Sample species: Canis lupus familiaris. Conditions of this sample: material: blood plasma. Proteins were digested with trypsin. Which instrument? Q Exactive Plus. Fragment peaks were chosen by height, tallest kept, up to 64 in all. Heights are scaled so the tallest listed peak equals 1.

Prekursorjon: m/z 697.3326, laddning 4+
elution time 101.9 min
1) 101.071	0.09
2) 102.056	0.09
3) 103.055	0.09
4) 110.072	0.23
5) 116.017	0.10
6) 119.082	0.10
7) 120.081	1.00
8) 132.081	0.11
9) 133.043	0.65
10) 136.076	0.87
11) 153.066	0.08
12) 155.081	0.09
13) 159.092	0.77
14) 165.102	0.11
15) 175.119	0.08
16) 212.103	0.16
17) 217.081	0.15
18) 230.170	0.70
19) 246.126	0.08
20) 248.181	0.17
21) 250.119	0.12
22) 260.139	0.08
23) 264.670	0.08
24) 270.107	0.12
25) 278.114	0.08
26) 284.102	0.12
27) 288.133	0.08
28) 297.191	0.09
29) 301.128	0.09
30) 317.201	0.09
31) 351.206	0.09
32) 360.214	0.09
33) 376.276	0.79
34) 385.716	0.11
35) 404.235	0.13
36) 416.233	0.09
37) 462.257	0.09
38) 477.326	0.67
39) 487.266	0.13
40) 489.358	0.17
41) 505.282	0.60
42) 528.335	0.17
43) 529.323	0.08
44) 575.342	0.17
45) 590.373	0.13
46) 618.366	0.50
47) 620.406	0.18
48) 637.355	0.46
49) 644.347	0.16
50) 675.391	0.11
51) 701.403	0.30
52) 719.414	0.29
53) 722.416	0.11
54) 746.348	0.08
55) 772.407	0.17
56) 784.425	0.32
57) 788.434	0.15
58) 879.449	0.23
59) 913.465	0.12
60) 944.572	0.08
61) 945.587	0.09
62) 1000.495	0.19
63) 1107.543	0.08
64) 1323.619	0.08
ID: [TMT6plex]-SSTLTC[Carbamidomethyl]LDDTWNYSEFC[Carbamidomethyl]TK[TMT6plex] (0.99)
Mods: a TMT 6/10/11-plex tag on the N-terminus, carbamidomethylation on C6, carbamidomethylation on C17 and a TMT 6/10/11-plex tag on K19
Elemental formula: C115[13C]8H186N26[15N]2O41S2
Precursor error: +1.2 ppm
Intensity explained: 70%
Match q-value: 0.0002
From protein: Complement component 4 binding protein alpha (LOC100855476, A0A8C0YYV5)
Residues: 98-116
Measured neutral mass: 2785.301 Da
Peaks accounted for:
1) 101.071	0.09 "n/a"
2) 102.056	0.09 "E immonium"
3) 103.055	0.09 "n/a"
4) 110.072	0.23 "n/a"
5) 116.017	0.10 "n/a"
6) 119.082	0.10 "n/a"
7) 120.081	1.00 "F immonium"
8) 132.081	0.11 "n/a"
9) 133.043	0.65 "C(cam) immonium"
10) 136.076	0.87 "Y immonium"
11) 153.066	0.08 "n/a"
12) 155.081	0.09 "n/a"
13) 159.092	0.77 "W immonium"
14) 165.102	0.11 "n/a"
15) 175.119	0.08 "n/a"
16) 212.103	0.16 "n/a"
17) 217.081	0.15 "int DT"
18) 230.170	0.70 "intact tag"
19) 246.126	0.08 "n/a"
20) 248.181	0.17 "n/a"
21) 250.119	0.12 "int NY-CO"
22) 260.139	0.08 "int TW-CO"
23) 264.670	0.08 "n/a"
24) 270.107	0.12 "n/a"
25) 278.114	0.08 "int NY"
26) 284.102	0.12 "n/a"
27) 288.133	0.08 "int TW"
28) 297.191	0.09 "n/a"
29) 301.128	0.09 "int WN"
30) 317.201	0.09 "b1"
31) 351.206	0.09 "n/a"
32) 360.214	0.09 "n/a"
33) 376.276	0.79 "y1"
34) 385.716	0.11 "n/a"
35) 404.235	0.13 "b2"
36) 416.233	0.09 "n/a"
37) 462.257	0.09 "n/a"
38) 477.326	0.67 "y2"
39) 487.266	0.13 "b3-H2O"
40) 489.358	0.17 "n/a"
41) 505.282	0.60 "b3"
42) 528.335	0.17 "n/a"
43) 529.323	0.08 "n/a"
44) 575.342	0.17 "n/a"
45) 590.373	0.13 "a4"
46) 618.366	0.50 "b4"
47) 620.406	0.18 "n/a"
48) 637.355	0.46 "y3"
49) 644.347	0.16 "n/a"
50) 675.391	0.11 "n/a"
51) 701.403	0.30 "b5-H2O"
52) 719.414	0.29 "b5"
53) 722.416	0.11 "n/a"
54) 746.348	0.08 "n/a"
55) 772.407	0.17 "n/a"
56) 784.425	0.32 "y4"
57) 788.434	0.15 "n/a"
58) 879.449	0.23 "b6"
59) 913.465	0.12 "y5"
60) 944.572	0.08 "n/a"
61) 945.587	0.09 "n/a"
62) 1000.495	0.19 "y6"
63) 1107.543	0.08 "n/a"
64) 1323.619	0.08 "b10"